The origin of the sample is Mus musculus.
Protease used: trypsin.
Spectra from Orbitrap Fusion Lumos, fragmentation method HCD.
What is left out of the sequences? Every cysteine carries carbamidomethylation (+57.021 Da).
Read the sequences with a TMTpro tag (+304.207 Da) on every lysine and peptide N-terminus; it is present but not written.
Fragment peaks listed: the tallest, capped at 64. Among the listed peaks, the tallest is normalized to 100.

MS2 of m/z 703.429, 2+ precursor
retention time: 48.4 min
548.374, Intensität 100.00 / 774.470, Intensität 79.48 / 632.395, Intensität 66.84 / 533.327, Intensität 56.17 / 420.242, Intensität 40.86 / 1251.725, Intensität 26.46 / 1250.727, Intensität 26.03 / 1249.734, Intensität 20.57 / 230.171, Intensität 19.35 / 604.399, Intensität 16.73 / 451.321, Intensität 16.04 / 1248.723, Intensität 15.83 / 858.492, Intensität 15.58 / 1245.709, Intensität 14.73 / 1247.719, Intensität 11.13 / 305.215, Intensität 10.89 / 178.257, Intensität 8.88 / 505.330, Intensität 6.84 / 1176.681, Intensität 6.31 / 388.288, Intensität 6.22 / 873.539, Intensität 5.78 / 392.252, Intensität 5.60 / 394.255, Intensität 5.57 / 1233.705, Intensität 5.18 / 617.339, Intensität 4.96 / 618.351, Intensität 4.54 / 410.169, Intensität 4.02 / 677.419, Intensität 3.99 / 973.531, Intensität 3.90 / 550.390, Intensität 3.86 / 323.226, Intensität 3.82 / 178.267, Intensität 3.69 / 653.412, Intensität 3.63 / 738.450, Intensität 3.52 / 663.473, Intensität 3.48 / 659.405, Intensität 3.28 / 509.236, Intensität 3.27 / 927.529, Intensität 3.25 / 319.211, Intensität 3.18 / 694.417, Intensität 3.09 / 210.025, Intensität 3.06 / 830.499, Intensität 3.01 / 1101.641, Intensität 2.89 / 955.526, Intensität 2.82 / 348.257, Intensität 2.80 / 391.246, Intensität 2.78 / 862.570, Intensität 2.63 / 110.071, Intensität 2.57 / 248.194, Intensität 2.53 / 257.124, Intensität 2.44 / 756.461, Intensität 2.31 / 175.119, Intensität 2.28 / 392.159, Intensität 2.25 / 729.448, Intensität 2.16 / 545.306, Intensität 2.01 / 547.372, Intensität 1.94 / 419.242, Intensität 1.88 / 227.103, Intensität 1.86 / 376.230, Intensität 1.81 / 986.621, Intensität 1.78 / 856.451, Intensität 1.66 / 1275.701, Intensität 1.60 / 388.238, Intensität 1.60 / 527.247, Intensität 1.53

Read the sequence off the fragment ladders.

Neutral precursor mass: 1404.843 Da, from m/z 703.429 at charge 2+.

Series: y; read from: C-terminus; start: water plus a proton (19.018):
y1 451.321: +432.303 = K(+304.21)
y2 548.374: +97.053 = P
y3 677.419: +129.045 = E
y4 774.470: +97.051 = P
y5 873.539: +99.069 = V
y6 986.621: +113.082 = L/I
Difference between MH+ and the last y ion: 419.23 = D with the terminal +304.21

b series, read from the N-terminus, starting from a proton (1.007):
b1 420.242: +419.235 = D with the terminal +304.21
b2 533.327: +113.085 = L/I
b3 632.395: +99.068 = V
b4 729.448: +97.053 = P
b5 858.492: +129.044 = E
Gap between the last b ion and the whole peptide (MH+, less water): 529.35 = a gap that fits K(+304.21) + P (order open)

This spectrum was matched to DLVPEPK, which has a computed mass of 1404.847 Da. Note that the steps do not separate L from I.

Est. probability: 0.99
Fragment ions: 227.103 -> int. PE, 305.215 -> tag ion, 392.252 -> a1, 420.242 -> b1, 451.321 -> y1, 505.330 -> a2, 533.327 -> b2, 548.374 -> y2, 604.399 -> a3, 632.395 -> b3, 659.405 -> y3-H2O, 677.419 -> y3, 729.448 -> b4, 756.461 -> y4-H2O, 774.470 -> y4, 830.499 -> a5, 858.492 -> b5, 873.539 -> y5, 986.621 -> y6